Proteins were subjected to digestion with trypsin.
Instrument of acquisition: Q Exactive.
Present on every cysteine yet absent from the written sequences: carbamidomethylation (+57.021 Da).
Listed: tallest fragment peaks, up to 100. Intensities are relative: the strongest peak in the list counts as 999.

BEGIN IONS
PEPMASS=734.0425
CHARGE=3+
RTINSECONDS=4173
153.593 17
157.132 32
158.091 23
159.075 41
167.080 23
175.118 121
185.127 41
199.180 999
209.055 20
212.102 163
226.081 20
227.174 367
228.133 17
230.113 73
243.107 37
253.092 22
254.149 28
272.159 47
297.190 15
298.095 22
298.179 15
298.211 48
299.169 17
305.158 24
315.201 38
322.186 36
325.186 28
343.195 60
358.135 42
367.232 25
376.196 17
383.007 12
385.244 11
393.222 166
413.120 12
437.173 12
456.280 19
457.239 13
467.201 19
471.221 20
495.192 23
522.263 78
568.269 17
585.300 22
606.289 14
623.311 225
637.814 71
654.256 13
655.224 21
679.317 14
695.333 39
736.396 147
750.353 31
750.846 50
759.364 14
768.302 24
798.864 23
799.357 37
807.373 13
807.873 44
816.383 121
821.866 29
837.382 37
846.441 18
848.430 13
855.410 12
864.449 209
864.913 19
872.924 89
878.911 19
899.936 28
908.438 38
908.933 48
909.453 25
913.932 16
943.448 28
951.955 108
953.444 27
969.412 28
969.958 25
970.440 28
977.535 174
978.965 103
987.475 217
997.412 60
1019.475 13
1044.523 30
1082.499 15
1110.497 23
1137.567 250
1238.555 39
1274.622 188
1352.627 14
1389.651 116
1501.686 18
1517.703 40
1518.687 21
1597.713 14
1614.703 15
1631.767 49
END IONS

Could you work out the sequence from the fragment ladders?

From precursor m/z 734.0425 and charge 3+, the neutral mass comes to 2199.106 Da.

y-ion series, C-terminus onward, starting at 19.018 (water plus a proton):
y1 175.118: +156.100 = R
y2 322.186: +147.068 = F
y3 393.222: +71.036 = A
y4 522.263: +129.041 = E
y5 623.311: +101.048 = T
y6 736.396: +113.085 = L/I
y7 864.449: +128.053 = Q
y8 977.535: +113.086 = L/I
y9 1137.567: +160.032 = C(+57.02)
y10 1274.622: +137.055 = H
y11 1389.651: +115.029 = D
y12 1517.703: +128.052 = Q
Intact peptide (MH+) less the final y ion: 682.41 = a gap, left open

The b ladder begins at 1.007 (a proton) and is read from the N-terminus:
b2 227.174: +226.167 = a gap consistent with L/I + L/I
b3 298.211: +71.037 = A
b4 385.244: +87.033 = S
b5 456.280: +71.036 = A

b 456.280 plus y 1517.703 differs from the neutral mass plus two protons by 227.14 = maybe A + R, or L/I + N, or Q + V; order not shown

What the steps support is [gap 226.167]ASA[gap 227.14]QDHCLQLTEAFR; they leave the rest open. Leu and Ile weigh the same, so both are written L.

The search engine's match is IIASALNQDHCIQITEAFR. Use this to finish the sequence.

Gap 226.167 -> II (226.168)
Gap 227.14 -> LN (227.127)
Total: 2199.111 Da calculated, 2199.106 Da from the precursor.

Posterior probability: 99%
Assignments:
ion	m/z
int. IA-CO	157.132
y1-NH3	158.091
int. AS	159.075
y1	175.118
int. IA	185.127
a2	199.180
int. ASA-H2O	212.102
b2	227.174
int. LN	228.133
int. ASA	230.113
int. NQ	243.107
int. DH	253.092
int. IAS-H2O	254.149
int. IAS	272.159
int. HC	298.095
b3	298.211
int. ALN	299.169
y2-NH3	305.158
y2	322.186
int. QIT-H2O	325.186
int. QIT	343.195
int. NQD	358.135
b4-H2O	367.232
y3-NH3	376.196
b4	385.244
y3	393.222
int. DHC	413.120
b5	456.280
int. LNQD	471.221
int. NQDH	495.192
y4	522.263
y5-NH3	606.289
y5	623.311
y10++	637.814
y11++	695.333
y6	736.396
y12-H2O++	750.353
y12-NH3++	750.846
y12++	759.364
y13-H2O++	807.373
y13-NH3++	807.873
y13++	816.383
y7-H2O	846.441
y7	864.449
y14++	872.924
y15-NH3++	899.936
y15++	908.438
y15++ M+1	908.933
b9-NH3	909.453
y16-NH3++	943.448
y16++	951.955
y8	977.535
y17-NH3++	978.965
y17++	987.475
y9	1137.567
y10	1274.622
y11	1389.651
y12	1517.703
y13	1631.767